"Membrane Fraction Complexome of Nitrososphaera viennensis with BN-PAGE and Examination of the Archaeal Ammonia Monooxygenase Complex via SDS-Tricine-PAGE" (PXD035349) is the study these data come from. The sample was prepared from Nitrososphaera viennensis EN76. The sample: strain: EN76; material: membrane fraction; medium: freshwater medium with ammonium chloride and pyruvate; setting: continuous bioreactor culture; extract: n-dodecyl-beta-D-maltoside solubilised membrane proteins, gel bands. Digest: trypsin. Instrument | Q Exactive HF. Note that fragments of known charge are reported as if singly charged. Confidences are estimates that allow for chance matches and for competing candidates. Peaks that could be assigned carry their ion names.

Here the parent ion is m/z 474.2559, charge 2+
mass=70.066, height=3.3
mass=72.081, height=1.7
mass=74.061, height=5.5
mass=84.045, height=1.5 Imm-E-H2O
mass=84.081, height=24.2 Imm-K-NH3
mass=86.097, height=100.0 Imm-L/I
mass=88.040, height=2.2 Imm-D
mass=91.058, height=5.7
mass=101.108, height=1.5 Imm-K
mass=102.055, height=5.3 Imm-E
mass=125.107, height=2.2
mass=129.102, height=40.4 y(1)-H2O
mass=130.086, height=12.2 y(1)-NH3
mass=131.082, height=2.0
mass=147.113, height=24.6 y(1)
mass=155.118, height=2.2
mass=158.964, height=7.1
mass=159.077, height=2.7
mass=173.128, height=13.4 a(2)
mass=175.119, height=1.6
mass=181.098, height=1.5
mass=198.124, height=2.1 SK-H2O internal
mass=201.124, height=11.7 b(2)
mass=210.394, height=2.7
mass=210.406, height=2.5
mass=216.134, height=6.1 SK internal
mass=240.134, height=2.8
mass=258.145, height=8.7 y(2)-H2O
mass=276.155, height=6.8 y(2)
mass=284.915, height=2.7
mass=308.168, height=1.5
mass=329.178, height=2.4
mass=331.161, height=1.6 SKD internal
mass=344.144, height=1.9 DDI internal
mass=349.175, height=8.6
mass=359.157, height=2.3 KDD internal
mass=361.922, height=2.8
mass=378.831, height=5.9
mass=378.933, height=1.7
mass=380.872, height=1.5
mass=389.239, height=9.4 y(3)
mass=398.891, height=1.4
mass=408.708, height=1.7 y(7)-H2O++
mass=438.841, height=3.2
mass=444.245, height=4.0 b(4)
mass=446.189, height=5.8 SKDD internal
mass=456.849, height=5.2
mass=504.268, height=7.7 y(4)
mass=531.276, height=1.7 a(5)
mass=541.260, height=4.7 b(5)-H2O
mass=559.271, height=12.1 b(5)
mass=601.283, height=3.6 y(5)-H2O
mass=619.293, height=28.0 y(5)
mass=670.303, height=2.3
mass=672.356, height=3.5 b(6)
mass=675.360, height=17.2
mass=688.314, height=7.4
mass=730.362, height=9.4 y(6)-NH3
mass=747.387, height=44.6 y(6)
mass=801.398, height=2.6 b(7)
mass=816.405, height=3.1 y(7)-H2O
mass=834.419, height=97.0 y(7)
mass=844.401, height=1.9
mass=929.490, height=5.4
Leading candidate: LSKDDIEK
ID confidence: 0.99
Mods: none
Theoretical neutral mass: 946.4971 Da
Intensity explained: 82%
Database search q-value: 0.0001
Precursor neutral mass: 946.497 Da